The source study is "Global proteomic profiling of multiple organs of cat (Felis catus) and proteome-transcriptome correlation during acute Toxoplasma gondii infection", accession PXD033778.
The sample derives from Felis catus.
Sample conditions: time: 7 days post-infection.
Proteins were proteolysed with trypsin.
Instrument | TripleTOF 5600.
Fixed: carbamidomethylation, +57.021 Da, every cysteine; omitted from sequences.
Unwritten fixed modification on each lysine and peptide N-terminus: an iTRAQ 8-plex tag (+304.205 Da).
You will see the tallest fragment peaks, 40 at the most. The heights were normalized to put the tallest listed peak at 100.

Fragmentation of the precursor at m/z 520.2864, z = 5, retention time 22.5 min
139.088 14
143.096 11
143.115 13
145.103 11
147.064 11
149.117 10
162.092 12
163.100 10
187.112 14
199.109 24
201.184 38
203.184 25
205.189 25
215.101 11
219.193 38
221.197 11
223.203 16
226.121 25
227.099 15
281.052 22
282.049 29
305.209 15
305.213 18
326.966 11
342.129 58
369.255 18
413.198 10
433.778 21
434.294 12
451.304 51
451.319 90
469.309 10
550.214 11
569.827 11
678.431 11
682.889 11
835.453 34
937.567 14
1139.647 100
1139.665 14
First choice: KEASDPQPEDVDGGLK
Chance of being right: 90%
Modified residues: only the fixed ones
Monoisotopic mass: 2596.4112 Da
Precursor error: -6.0 ppm
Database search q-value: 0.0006
Protein's organism: Felis catus
Measured neutral mass: 2596.396 Da
Residues whose order the peaks leave open: A3-D5, P6-Q7, P8-L15
Ion assignments: 451.319 [y1], 369.255 [b1++], 433.778 [b2++], 1139.647 [b5], 682.889 [b7++], 434.294 [y1-NH3], 342.129 [PED internal], 305.213 [tag ion]